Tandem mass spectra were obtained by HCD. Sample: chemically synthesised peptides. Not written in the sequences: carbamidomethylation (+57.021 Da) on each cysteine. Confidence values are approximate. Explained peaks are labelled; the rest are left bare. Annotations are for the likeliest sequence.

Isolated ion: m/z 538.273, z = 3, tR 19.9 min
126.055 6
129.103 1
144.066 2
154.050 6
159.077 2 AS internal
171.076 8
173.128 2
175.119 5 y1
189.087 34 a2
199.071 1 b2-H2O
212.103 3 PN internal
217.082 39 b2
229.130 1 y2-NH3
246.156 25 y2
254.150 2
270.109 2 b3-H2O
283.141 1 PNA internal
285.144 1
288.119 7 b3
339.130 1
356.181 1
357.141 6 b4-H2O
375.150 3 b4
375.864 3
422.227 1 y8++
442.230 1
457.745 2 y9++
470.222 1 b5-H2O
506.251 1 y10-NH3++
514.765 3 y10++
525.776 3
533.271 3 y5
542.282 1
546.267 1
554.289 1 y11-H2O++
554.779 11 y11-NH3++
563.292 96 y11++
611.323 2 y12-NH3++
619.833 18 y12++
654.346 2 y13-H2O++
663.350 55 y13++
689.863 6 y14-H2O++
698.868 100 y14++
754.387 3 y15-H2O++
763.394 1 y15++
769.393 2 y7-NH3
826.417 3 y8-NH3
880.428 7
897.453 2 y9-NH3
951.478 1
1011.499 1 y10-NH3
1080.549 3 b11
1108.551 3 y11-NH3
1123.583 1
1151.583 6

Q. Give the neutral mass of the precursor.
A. 1611.797 Da; that is (m/z − 1.00728) times 3.

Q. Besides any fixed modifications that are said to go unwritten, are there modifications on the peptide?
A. Negative.

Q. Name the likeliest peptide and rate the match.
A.
- SEASLPNAGPRSAEAR (confidence 99%)